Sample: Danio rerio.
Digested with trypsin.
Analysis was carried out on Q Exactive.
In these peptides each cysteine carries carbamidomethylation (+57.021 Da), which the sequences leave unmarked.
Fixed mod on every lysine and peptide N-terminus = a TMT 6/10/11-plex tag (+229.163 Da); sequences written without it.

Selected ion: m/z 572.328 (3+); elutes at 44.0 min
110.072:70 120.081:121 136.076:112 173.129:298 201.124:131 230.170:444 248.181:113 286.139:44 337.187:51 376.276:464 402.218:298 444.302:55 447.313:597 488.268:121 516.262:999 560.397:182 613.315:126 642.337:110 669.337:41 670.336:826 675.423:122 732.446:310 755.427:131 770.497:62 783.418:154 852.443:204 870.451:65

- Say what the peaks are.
  y(1) = 376.276, y(2) = 447.313, y(3) = 560.397, y(4) = 675.423, y(5) = 732.446, b(2) = 402.218, b(3) = 516.262, b(4) = 613.315, b(5) = 670.336, b(6) = 783.418, b(7) = 870.451, b(7)-H2O = 852.443, a(3) = 488.268, a(5) = 642.337, a(6) = 755.427, internal IS-CO = 173.129, internal IS = 201.124, internal IGD = 286.139, whole tag = 230.170

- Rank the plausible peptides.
    GDNPGISIGDIAK, 99%

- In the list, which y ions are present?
  y1, y2, y3, y4 and y5.

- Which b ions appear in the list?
  b2, b3, b4, b5, b6 and b7.